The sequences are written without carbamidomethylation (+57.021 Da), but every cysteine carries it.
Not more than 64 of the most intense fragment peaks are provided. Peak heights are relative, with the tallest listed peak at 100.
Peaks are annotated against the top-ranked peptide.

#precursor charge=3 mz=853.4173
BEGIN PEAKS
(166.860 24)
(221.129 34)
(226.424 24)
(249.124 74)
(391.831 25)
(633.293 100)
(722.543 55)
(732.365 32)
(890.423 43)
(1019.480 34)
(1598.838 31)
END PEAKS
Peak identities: 1598.838 y(14) | 249.124 b(2) | 890.423 b(15)++ | 1019.480 y(9)-NH3 | 633.293 b(6)-NH3 | 221.129 a(2)
Possible peptides:
  TFSAKDYM[Oxidation]ARTPHWALFGASER (0.60)
  something unlisted (0.40)
Measured neutral mass: 2557.230 Da

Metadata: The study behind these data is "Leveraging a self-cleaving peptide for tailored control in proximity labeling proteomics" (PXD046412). Taxon: Homo sapiens. The protease used was trypsin. Spectrometer: Q Exactive HF. Charge deconvolution was applied to those fragments whose charge was readable.